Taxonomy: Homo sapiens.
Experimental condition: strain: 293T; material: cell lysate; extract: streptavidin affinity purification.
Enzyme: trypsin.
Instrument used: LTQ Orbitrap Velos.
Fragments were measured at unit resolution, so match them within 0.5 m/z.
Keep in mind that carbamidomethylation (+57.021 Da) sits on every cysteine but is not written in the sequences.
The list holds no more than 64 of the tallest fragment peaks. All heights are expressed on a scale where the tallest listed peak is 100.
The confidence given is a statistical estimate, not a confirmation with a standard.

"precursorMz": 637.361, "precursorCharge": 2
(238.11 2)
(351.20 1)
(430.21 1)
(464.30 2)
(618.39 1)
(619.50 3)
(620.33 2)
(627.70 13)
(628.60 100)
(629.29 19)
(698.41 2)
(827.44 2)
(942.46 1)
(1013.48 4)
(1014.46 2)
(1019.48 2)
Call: QK(+4.03)ADEAYLIGR(+6.02) - 99%
Molecular formula: C49[13C]6H86[2H]4N16O18 | Explained intensity: 88% | Bonds covered: 5 of 10 | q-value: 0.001 | Species: Homo sapiens | Order taken from the database: Q1-K2, A3-D4, E5-Y7, G10-R11
Peak identities:
m/z 628.60: p-H2O²⁺
m/z 629.29: b6-H2O
m/z 1013.48: y9
m/z 619.50: a6
m/z 827.44: y7
m/z 464.30: y4
m/z 1019.48: b9-NH3
m/z 1014.46: y9 M+1
m/z 238.11: y2
m/z 430.21: b4-NH3
m/z 351.20: y3